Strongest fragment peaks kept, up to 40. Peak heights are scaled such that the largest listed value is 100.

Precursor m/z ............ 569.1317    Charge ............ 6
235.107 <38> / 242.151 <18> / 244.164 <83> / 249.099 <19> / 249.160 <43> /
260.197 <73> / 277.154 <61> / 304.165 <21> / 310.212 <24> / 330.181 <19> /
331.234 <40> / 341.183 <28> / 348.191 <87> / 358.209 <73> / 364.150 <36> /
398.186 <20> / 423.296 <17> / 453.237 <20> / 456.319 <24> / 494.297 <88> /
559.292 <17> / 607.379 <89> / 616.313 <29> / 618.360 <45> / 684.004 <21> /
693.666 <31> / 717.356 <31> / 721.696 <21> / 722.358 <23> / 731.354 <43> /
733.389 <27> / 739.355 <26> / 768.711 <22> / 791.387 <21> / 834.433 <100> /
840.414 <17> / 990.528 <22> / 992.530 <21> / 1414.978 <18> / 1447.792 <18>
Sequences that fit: {"LSAEHGSLHK[+57.0215]NAMFVPHYNLNANSIIYALK": 0.10, "LSAEH[+57.0215]GSLHKNAMFVPHYNLNANSIIYALK": 0.10, "LSAEHGSLH[+57.0215]KNAMFVPHYNLNANSIIYALK": 0.10, "[+57.0215]-LSAEHGSLHKNAMFVPHYNLNANSIIYALK": 0.05}
Measured neutral mass: 3408.747 Da
Fragment ions under the best match:
235.107 <38> (none) / 242.151 <18> (none) / 244.164 <83> (a3) / 249.099 <19> (none) / 249.160 <43> (none) /
260.197 <73> (y2) / 277.154 <61> (none) / 304.165 <21> (none) / 310.212 <24> (none) / 330.181 <19> (none) /
331.234 <40> (y3) / 341.183 <28> (none) / 348.191 <87> (int(IYA)) / 358.209 <73> (none) / 364.150 <36> (none) /
398.186 <20> (none) / 423.296 <17> (none) / 453.237 <20> (none) / 456.319 <24> (none) / 494.297 <88> (y4) /
559.292 <17> (b10++) / 607.379 <89> (y5) / 616.313 <29> (b11++) / 618.360 <45> (none) / 684.004 <21> (none) /
693.666 <31> (none) / 717.356 <31> (b13++) / 721.696 <21> (none) / 722.358 <23> (none) / 731.354 <43> (none) /
733.389 <27> (none) / 739.355 <26> (int(PHYNLN)) / 768.711 <22> (b20+++) / 791.387 <21> (none) / 834.433 <100> (none) /
840.414 <17> (b15++) / 990.528 <22> (none) / 992.530 <21> (none) / 1414.978 <18> (none) / 1447.792 <18> (none)

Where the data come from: Digestion: trypsin. Fragmentation method: HCD.